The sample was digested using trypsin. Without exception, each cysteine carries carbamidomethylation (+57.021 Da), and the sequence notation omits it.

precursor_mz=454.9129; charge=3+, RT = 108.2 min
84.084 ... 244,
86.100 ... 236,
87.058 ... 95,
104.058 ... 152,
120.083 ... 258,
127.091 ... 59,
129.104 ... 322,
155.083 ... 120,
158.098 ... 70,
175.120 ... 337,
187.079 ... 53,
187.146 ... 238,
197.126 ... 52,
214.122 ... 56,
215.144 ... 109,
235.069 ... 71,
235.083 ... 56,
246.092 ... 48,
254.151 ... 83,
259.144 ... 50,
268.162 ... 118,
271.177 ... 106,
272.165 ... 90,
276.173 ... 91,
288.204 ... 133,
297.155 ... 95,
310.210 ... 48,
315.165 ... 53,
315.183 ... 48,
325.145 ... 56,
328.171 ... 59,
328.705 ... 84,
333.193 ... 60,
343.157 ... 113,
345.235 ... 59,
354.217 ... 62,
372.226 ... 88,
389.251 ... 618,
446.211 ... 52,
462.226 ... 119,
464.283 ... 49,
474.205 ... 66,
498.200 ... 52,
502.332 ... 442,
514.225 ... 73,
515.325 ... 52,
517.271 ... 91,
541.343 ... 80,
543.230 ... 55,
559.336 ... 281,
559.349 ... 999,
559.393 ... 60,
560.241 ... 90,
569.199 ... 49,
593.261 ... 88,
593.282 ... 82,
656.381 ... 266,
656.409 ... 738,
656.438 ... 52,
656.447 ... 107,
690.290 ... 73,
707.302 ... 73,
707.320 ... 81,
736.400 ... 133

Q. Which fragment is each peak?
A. 120.083: imm F; 155.083: PG internal; 175.120: y1; 246.092: MN internal; 259.144: b2-17; 271.177: y2-17; 276.173: b2; 288.204: y2; 297.155: KGE-18 internal; 315.165: KGE internal; 315.183: b3-18; 328.705: y6(2+); 333.193: b3; 372.226: y3-17; 389.251: y3; 446.211: KGEM internal; 462.226: b4; 502.332: y4; 541.343: y5-18; 559.349: y5; 593.282: b5; 656.409: y6; 690.290: b6-17; 707.320: b6

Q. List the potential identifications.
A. FKGEMNPGITLR
Probability: 99%
Runners-up: nothing close

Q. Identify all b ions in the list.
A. b2, b3, b4, b5 and b6.

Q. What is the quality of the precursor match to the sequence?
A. Calculated m/z: 454.9115; error: +3.2 ppm.

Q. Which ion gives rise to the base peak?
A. The ion y5 accounts for m/z 559.349: the last 5 residues (GITLR), charge 1+.

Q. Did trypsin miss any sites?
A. 1 in total, after K2.